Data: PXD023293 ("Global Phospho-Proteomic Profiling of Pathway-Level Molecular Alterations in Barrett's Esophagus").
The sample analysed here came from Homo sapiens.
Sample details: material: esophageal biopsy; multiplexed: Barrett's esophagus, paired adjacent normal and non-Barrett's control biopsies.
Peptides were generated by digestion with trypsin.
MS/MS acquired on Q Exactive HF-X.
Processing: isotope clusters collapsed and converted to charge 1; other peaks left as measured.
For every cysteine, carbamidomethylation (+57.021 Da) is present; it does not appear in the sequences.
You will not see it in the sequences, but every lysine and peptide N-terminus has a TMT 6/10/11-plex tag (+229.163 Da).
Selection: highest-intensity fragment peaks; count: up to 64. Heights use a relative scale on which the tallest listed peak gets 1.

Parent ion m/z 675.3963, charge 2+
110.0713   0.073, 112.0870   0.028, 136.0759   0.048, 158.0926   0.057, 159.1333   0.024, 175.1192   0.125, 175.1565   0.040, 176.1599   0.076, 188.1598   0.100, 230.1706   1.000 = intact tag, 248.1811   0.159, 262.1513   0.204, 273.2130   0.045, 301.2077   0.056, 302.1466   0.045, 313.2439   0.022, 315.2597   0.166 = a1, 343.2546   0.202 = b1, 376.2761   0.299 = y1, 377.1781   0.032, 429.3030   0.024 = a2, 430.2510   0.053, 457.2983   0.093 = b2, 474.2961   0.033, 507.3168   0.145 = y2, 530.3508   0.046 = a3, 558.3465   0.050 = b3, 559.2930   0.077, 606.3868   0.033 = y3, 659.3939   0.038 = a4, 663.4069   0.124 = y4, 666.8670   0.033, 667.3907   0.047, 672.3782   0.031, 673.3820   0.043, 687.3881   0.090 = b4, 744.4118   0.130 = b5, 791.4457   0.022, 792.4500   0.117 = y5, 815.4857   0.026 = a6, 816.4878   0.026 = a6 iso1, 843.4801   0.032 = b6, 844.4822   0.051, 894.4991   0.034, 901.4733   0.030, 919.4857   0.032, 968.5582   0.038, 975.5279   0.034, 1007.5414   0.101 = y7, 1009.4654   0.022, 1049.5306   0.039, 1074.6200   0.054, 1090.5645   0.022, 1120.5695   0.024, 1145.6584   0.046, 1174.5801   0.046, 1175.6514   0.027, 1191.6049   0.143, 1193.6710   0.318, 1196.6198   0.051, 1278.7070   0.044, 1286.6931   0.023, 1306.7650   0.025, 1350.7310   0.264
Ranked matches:
1) LNTEGVMK	99%
Formula: C53[13C]8H106N12[15N]2O17S
Cleavages seen: 7 of 7
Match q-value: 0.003
From protein: Coagulation factor XIII A chain (F13A1, P00488)
Location: 507-514
Taxon: Homo sapiens
Neutral mass: 1348.778 Da